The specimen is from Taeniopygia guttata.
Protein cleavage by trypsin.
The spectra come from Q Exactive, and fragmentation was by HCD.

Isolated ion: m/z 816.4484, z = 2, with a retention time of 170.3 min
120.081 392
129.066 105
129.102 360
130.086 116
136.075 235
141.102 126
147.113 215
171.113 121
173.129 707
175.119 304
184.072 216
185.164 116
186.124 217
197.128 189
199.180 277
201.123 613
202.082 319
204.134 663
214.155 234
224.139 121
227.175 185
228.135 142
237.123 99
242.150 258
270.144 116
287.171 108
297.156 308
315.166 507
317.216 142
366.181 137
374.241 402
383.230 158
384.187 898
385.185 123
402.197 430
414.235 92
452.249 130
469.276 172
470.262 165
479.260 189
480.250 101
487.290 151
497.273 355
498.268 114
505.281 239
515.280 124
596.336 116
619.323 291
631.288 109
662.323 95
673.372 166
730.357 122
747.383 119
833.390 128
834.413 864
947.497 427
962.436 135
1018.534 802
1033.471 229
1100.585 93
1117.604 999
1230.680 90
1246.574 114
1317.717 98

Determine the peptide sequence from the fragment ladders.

Precursor (2+) at m/z 816.4484: neutral mass 1630.882 Da.

y ladder from the C-terminus, baseline water + proton = 19.018:
y1 147.113: +128.095 = K
y2 204.134: +57.021 = G
y3 317.216: +113.082 = L/I
y4 374.241: +57.025 = G
y5 505.281: +131.040 = M
y6 619.323: +114.042 = N
y7 747.383: +128.060 = Q
y8 834.413: +87.030 = S
y9 947.497: +113.084 = L/I
y10 1018.534: +71.037 = A
y11 1117.604: +99.070 = V
y12 1230.680: +113.076 = L/I
y13 1317.717: +87.037 = S
Final y -> MH+: 314.17 = a gap that may be K + W (this step gives no order)

b ions: N-terminus first, starting mass one proton (1.007):
b2 201.123: +200.116 = a gap that may be L/I + S, or T + V (this step gives no order)
b3 315.166: +114.043 = N
b4 402.197: +87.031 = S
b5 515.280: +113.083 = L/I

Combined: [200.116 Da]NSLVALSQNMGLGK. These steps give only the mass of each gap. Leu and Ile weigh the same, so both are written L.

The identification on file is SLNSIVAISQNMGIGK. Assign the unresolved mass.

The gap of 200.116 is SL, calculated 200.116.
Whole peptide: calculated 1630.871 Da, measured 1630.882.

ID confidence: probable
Ions assigned: y1 at 147.113, y2 at 204.134, y3 at 317.216, y4 at 374.241, y5 at 505.281, y6 at 619.323, y7 at 747.383, y8 at 834.413, y9 at 947.497, y10 at 1018.534, y11 at 1117.604, y12 at 1230.680, y13 at 1317.717, b2 at 201.123, b3 at 315.166, b4 at 402.197, b5 at 515.280, y1-18 at 129.102, y1-17 at 130.086, y2-18 at 186.124, y7-17 at 730.357, y11-17 at 1100.585, b3-18 at 297.156, b4-18 at 384.187, b5-18 at 497.273, b6-18 at 596.336, a2 at 173.129, a3 at 287.171, a5 at 487.290, VA internal at 171.113, NS-18 internal at 184.072, NS internal at 202.082, LN internal at 228.135, NSIV internal at 414.235